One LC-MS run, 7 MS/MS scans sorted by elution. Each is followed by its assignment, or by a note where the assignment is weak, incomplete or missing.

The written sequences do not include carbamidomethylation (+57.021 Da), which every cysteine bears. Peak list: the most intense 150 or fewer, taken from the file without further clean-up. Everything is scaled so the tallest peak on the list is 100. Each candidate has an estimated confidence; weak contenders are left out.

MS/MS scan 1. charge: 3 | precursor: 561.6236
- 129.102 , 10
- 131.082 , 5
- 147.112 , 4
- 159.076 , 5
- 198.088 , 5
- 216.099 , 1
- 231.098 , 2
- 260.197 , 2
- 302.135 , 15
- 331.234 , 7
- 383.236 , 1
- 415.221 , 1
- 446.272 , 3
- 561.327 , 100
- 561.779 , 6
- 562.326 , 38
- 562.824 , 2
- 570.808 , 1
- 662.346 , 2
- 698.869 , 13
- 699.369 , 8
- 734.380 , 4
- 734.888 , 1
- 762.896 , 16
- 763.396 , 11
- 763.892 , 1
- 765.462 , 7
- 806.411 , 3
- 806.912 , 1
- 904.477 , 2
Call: ASGAGGQHINKTDSAIR, probability 0.90
What each peak is: 131.082 is a2+, 159.076 is b2+, 198.088 is b3-H2O+, 216.099 is b3+, 446.272 is y4+, 662.346 is y6+, 698.869 is y13++, 699.369 is y13++ iso1, 734.380 is y14++, 734.888 is y14++ iso1, 762.896 is y15++, 763.396 is y15++ iso1, 763.892 is y15++ iso2, 806.411 is y16++, 806.912 is y16++ iso1, 904.477 is y8+

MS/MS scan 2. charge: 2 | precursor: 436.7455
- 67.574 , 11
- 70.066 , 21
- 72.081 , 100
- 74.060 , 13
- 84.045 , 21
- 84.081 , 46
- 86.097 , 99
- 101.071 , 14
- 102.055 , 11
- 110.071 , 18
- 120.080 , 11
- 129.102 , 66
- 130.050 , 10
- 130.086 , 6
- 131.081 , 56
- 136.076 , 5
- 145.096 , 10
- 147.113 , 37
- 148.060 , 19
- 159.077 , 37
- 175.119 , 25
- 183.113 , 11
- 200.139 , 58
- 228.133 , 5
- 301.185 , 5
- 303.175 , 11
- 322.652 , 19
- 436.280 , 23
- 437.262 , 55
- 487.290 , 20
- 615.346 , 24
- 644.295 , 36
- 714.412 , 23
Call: SAVQSVGPK, probability 0.99
What each peak is: 70.066 is imm(P), 72.081 is imm(V), 84.045 is imm(Q-NH3), 84.081 is imm(K-NH3), 101.071 is imm(Q), 129.102 is y1-H2O+, 130.086 is y1-NH3+, 131.081 is a2+, 147.113 is y1+, 159.077 is b2+, 301.185 is y3+, 487.290 is y5+, 615.346 is y6+, 714.412 is y7+

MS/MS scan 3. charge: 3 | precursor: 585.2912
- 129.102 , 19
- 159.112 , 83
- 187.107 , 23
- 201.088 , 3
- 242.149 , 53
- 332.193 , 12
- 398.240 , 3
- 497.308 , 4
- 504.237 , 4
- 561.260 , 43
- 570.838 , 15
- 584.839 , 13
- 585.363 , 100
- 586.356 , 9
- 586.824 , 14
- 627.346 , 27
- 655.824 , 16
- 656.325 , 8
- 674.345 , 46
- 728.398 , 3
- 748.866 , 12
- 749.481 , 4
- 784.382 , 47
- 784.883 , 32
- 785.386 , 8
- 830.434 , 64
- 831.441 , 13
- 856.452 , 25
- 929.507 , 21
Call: SVAWDEAENRLHAQK, probability 0.60
What each peak is: 129.102 is y1-H2O+, 159.112 is a2+, 187.107 is b2+, 655.824 is y11++, 656.325 is y11++ iso1, 748.866 is y12++, 784.382 is y13++, 784.883 is y13++ iso1, 785.386 is y13++ iso2

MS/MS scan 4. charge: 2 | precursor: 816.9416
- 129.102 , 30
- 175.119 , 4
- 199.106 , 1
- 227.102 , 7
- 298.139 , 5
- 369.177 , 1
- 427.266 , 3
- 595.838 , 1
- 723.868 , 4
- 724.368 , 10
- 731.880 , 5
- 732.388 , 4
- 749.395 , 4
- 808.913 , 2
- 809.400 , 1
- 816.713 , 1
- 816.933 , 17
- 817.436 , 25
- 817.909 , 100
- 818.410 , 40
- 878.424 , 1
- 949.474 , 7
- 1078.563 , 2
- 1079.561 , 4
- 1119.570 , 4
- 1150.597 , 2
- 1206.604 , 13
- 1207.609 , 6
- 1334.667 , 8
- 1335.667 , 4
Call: GLKQSGLAEGEIFQR, probability 0.99
What each peak is: 175.119 is y1+, 427.266 is b4+, 731.880 is y13++, 732.388 is y13++ iso1, 749.395 is y6+, 816.933 is precursor++, 817.436 is precursor++ iso1, 878.424 is y7+, 949.474 is y8+, 1119.570 is y10+, 1206.604 is y11+, 1207.609 is y11+ iso1, 1334.667 is y12+, 1335.667 is y12+ iso1

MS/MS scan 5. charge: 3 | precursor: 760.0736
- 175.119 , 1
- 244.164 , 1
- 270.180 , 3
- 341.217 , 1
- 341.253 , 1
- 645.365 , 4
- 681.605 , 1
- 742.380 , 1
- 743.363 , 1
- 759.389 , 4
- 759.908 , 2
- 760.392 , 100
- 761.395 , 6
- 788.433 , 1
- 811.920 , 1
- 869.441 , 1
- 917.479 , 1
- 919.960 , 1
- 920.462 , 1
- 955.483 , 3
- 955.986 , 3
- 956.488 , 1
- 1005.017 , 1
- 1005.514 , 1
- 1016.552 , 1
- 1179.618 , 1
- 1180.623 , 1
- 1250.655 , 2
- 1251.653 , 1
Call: VGLVATDATTVAYVEGRPYAPK, probability 0.99
What each peak is: 244.164 is y2+, 270.180 is b3+, 341.217 is int(GLVA), 788.433 is y7+, 811.920 is y15++, 869.441 is y16++, 917.479 is y8+, 919.960 is y17++, 920.462 is y17++ iso1, 955.483 is y18++, 955.986 is y18++ iso1, 956.488 is y18++ iso2, 1005.017 is y19++, 1005.514 is y19++ iso1, 1016.552 is y9+, 1179.618 is y10+, 1180.623 is y10+ iso1, 1250.655 is y11+, 1251.653 is y11+ iso1

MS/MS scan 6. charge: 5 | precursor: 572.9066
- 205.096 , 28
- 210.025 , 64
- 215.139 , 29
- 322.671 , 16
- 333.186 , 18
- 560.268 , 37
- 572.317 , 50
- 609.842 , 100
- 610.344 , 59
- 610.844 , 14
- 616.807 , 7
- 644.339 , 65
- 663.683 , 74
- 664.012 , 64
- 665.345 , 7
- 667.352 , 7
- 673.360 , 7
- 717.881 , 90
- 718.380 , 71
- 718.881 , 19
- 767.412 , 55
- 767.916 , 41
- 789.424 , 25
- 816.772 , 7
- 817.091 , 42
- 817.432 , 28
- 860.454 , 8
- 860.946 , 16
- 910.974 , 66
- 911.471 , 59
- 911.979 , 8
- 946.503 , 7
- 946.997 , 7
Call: AVELGVDDKITWVTDFRPIKECLR, probability 0.90
What each peak is: 215.139 is int(IT), 609.842 is y9++, 610.344 is y9++ iso1, 610.844 is y9++ iso2, 667.352 is y10++, 717.881 is y11++, 718.380 is y11++ iso1, 718.881 is y11++ iso2, 767.412 is y12++, 767.916 is y12++ iso1, 816.772 is y20+++, 860.454 is y13++, 910.974 is y14++, 911.471 is y14++ iso1, 911.979 is y14++ iso2

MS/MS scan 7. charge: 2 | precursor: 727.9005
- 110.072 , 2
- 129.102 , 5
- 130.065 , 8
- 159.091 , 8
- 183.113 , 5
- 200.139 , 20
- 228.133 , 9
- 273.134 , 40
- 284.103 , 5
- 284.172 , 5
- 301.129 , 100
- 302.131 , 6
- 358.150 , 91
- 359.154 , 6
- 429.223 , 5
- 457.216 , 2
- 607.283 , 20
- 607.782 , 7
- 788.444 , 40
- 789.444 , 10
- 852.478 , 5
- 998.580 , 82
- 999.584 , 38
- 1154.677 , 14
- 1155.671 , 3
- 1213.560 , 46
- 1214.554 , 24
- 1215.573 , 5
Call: NWGVPIPFFLHK, probability 0.90
What each peak is: 110.072 is imm(H), 129.102 is y1-H2O+, 159.091 is imm(W), 273.134 is a2+, 284.103 is b2-NH3+, 284.172 is y2+, 301.129 is b2+, 302.131 is b2+ iso1, 358.150 is b3+, 359.154 is b3+ iso1, 429.223 is a4+, 457.216 is b4+, 788.444 is y6+, 789.444 is y6+ iso1, 998.580 is y8+, 999.584 is y8+ iso1, 1154.677 is y10+, 1155.671 is y10+ iso1

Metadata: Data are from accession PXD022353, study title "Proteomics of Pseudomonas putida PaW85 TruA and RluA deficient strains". The sample was obtained from Pseudomonas putida KT2440. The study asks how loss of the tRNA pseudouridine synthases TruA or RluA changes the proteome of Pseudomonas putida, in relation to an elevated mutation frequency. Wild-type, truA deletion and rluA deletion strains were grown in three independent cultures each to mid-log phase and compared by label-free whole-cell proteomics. The sample was digested using trypsin. The experiment used LTQ Orbitrap XL as its mass spectrometer.